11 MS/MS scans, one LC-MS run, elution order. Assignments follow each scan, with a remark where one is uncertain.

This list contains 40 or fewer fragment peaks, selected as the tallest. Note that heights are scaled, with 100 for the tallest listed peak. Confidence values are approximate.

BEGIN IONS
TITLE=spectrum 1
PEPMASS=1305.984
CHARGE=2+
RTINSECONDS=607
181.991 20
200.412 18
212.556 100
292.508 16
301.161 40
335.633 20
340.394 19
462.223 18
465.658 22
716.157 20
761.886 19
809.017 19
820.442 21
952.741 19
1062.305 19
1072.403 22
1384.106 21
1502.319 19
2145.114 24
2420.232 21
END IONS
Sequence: unknown

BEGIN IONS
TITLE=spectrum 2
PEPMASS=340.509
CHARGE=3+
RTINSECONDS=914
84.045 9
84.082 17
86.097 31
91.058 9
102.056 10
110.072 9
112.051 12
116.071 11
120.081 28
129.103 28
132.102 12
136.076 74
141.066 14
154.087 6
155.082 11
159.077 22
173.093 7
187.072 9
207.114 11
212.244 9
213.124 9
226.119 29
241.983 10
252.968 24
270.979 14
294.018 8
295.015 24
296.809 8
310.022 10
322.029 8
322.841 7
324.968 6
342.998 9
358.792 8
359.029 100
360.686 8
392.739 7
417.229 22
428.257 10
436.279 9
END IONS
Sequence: none found

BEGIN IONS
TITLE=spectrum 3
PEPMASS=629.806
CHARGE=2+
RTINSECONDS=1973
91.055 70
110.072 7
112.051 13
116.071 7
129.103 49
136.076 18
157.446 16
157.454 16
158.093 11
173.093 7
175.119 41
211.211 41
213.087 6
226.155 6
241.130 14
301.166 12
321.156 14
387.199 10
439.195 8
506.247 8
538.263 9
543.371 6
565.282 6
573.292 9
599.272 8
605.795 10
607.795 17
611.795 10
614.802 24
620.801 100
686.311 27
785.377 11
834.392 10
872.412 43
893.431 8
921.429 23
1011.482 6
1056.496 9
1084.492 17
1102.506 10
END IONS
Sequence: (+42.01)-STRSVSSSSYR
Assignment confidence: near certain
Alternatives: nothing close
Calculated monoisotopic mass: 1257.5949 Da | Bonds covered: 7 of 10 | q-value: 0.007 | Taxon: Homo sapiens
Ions assigned:
  136.076 Y immonium
  158.093 y1-NH3
  175.119 y1
  213.087 b2-H2O
  321.156 y2-NH3
  387.199 b3
  506.247 y9-NH3²⁺
  565.282 y10²⁺
  620.801 parent-H2O²⁺
  686.311 y6
  785.377 y7
  834.392 b8
  872.412 y8
  893.431 a9
  921.429 b9
  1011.482 y9-NH3
  1056.496 a10
  1084.492 b10

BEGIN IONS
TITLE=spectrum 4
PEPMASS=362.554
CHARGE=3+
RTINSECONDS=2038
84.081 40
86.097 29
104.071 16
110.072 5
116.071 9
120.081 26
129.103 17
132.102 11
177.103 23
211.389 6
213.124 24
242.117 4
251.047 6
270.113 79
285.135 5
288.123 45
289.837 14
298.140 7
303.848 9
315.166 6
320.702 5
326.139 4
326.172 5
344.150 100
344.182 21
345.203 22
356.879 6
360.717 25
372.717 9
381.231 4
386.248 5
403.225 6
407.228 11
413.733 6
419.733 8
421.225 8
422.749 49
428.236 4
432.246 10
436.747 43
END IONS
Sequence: none found

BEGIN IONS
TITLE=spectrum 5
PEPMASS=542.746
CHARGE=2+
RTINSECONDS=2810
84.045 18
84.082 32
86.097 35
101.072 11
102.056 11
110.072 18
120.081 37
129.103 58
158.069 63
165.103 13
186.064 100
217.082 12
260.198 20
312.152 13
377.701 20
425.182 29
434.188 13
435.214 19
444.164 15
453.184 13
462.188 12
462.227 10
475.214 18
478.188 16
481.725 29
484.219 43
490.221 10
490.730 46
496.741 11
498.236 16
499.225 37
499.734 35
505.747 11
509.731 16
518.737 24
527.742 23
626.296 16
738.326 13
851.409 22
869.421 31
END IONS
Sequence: unknown

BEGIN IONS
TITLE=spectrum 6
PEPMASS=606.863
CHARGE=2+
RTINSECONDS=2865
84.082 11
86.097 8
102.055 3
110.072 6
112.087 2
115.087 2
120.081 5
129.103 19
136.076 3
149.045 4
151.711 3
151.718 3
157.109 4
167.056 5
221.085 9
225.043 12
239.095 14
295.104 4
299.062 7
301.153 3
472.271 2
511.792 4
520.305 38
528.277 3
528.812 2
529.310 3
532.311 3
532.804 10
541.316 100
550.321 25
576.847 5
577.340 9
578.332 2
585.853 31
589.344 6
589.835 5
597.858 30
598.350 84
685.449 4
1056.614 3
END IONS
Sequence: not identified

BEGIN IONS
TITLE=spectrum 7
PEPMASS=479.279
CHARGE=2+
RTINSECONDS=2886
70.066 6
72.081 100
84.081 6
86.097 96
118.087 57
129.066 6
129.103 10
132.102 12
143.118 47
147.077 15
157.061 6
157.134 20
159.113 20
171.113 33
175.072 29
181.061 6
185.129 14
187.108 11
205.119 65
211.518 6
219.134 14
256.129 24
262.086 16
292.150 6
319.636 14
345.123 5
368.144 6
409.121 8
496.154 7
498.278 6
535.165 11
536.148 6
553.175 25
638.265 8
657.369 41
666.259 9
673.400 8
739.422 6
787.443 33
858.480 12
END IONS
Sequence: VANGRIQSL
Assignment confidence: very likely
Alternatives: VAGNRLQSL, long shot
The fragments do not clearly separate these candidates.
Calculated monoisotopic mass: 956.5403 Da | Bonds covered: 6 of 8 | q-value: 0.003 | Taxon: Homo sapiens
Ions assigned (best match):
  72.081 V immonium
  86.097 L/I immonium
  132.102 y1
  143.118 a2
  171.113 b2
  219.134 y2
  498.278 b5
  673.400 y6
  739.422 b7
  787.443 y7
  858.480 y8

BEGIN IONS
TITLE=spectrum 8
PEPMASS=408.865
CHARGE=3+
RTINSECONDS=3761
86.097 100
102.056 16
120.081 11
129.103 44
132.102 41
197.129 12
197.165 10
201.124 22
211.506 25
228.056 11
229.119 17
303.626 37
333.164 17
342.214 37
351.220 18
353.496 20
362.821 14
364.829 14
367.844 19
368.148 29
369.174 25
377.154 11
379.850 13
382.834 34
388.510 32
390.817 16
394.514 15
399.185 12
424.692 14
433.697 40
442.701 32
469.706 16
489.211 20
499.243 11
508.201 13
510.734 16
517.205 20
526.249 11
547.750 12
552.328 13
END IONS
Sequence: no peptide assigned

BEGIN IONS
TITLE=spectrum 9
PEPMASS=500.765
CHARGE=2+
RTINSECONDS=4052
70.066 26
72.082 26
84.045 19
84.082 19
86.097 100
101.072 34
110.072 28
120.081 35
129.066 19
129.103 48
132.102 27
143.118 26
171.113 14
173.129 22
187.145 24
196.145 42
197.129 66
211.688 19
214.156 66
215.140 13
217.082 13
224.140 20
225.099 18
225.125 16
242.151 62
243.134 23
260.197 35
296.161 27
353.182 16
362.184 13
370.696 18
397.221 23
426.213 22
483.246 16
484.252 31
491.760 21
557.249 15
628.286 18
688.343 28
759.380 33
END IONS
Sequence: QLAGFSHQI
Assignment confidence: very likely
Alternatives: nothing close
Calculated monoisotopic mass: 999.5138 Da | Bonds covered: 5 of 8 | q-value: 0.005 | Taxon: Homo sapiens
Ions assigned:
  84.045 Q-NH3 immonium
  86.097 L/I immonium
  101.072 a1
  110.072 H immonium
  120.081 F immonium
  129.066 int AG
  132.102 y1
  214.156 a2
  224.140 b2-H2O
  225.099 int SH
  225.125 b2-NH3
  242.151 b2
  243.134 y2-NH3
  296.161 b3-NH3
  353.182 b4-NH3
  362.184 b7-H2O²⁺
  397.221 y3
  426.213 b8-H2O²⁺
  484.252 y4
  491.760 parent-H2O²⁺
  688.343 y6
  759.380 y7

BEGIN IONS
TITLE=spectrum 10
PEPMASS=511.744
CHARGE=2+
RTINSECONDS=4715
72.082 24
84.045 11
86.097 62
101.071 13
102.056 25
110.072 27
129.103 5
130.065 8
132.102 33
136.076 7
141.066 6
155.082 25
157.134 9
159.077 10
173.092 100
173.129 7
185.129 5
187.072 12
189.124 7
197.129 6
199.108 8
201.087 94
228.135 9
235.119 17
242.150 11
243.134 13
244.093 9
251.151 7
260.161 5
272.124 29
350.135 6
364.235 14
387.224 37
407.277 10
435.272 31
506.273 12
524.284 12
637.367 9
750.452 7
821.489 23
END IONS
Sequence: GEGAYGEVQL
Assignment confidence: likely
Alternatives: nothing close
Ions assigned:
  72.082 V immonium
  84.045 E-H2O immonium
  86.097 L/I immonium
  101.071 Q immonium
  102.056 E immonium
  132.102 y1
  136.076 Y immonium
  159.077 a2
  187.072 b2
  242.150 y2-H2O
  243.134 y2-NH3
  244.093 b3
  260.161 y2
  350.135 int YGE
Further peaks fit a co-eluting peptide: AEALIHPTGL (2+), giving y2 189.124, b2 201.087, b3 272.124, y4 387.224, y5 524.284, y6 637.367, y7 750.452, y8 821.489

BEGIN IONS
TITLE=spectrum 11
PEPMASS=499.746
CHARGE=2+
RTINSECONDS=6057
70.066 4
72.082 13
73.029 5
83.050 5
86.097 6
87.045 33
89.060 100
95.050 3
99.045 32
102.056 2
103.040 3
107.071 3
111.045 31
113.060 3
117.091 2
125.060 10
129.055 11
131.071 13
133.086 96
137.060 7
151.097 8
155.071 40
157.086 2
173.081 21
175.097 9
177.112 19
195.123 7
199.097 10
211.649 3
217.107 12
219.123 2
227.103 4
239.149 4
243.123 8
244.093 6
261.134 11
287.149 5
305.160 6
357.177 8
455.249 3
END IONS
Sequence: unassigned

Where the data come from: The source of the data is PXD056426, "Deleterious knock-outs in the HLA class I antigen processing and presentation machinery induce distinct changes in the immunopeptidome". In terms of species, the sample is from Homo sapiens. Sample conditions: strain: HAP1; material: cultured cells; extract: HLA class I immunopeptides (W6/32 immunoprecipitation). The peptides were analyzed without enzymatic digestion. MS2 spectra: HCD, acquired on Q Exactive HF.